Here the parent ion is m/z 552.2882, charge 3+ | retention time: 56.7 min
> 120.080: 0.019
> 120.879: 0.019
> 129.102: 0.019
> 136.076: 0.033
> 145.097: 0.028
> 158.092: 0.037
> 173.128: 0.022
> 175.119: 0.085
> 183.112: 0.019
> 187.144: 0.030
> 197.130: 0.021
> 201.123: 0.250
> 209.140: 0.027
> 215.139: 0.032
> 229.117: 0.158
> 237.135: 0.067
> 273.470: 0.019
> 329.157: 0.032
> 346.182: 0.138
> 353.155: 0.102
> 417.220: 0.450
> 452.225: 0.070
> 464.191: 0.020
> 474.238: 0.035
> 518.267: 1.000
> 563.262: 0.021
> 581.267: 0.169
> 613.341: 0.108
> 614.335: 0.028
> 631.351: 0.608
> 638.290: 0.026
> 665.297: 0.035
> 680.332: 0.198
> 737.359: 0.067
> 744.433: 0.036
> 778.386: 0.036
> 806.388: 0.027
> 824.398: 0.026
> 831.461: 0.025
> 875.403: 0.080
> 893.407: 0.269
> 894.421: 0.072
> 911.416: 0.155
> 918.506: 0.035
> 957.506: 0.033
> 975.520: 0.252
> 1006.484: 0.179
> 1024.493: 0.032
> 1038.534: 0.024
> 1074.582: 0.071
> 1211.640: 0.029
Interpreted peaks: y1 = 175.119, y3 = 346.182, y4 = 417.220, y5 = 518.267, y6 = 631.351, y7 = 744.433, y8 = 831.461, y9 = 918.506, y10 = 975.520, y11 = 1074.582, y12 = 1211.640, y15++ = 778.386, b2 = 229.117, b5 = 581.267, b6 = 680.332, b7 = 737.359, b8 = 824.398, b9 = 911.416, b10 = 1024.493, y1-NH3 = 158.092, y3-NH3 = 329.157, y6-H2O = 613.341, y6-NH3 = 614.335, y10-H2O = 957.506, b5-H2O = 563.262, b8-H2O = 806.388, b9-H2O = 893.407, b10-H2O = 1006.484, a2 = 201.123, int(LT-CO) = 187.144, int(LT-H2O) = 197.130, int(HV-CO) = 209.140, int(LT) = 215.139, int(HV) = 237.135, int(SQH) = 353.155, int(SQHV) = 452.225
Best candidate: VESQHVGSSILTANGR, probability 0.99
Modifications: none
Calculated mass: 1653.8434 Da
Precursor error: -0.4 ppm
Matched intensity: 91%
Cleavages seen: 13 of 15
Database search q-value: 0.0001

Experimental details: Proteins were subjected to digestion with trypsin. The data come from Q Exactive Plus.